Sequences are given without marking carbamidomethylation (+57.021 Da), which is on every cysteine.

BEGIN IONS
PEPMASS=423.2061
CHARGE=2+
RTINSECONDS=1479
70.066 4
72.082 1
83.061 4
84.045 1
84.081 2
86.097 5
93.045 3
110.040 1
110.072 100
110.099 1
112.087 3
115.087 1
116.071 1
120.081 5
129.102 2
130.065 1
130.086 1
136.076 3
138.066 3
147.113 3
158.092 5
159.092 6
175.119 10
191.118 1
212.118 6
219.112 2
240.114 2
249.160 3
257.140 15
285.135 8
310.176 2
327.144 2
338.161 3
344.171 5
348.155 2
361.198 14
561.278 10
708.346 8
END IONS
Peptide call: HFASMPR
Certainty: 85%
Alternative assignments: something unlisted [15%]
Modified residues: none
Calculated mass: 844.4014 Da
Precursor error: -4.4 ppm
Share of listed intensity explained: 70%
Bonds covered: 3 of 6
Protein match: NF-kappa-B-repressing factor (NKRF, O15226)
Position in protein: 88-94
Protein's organism: Homo sapiens
Neutral mass: 844.398 Da
Assignments: 70.066 imm. P; 110.072 imm. H; 112.087 imm. R-NH3; 120.081 imm. F; 158.092 y1-NH3; 175.119 y1; 191.118 internal-FA-CO; 219.112 internal-FA; 257.140 a2; 285.135 b2; 327.144 b6-H2O++; 338.161 b3-H2O; 561.278 y5; 708.346 y6

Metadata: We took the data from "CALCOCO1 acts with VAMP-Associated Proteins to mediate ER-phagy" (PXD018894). The material is from Homo sapiens. Peptides were generated by digestion with trypsin. Setup: Q Exactive, HCD.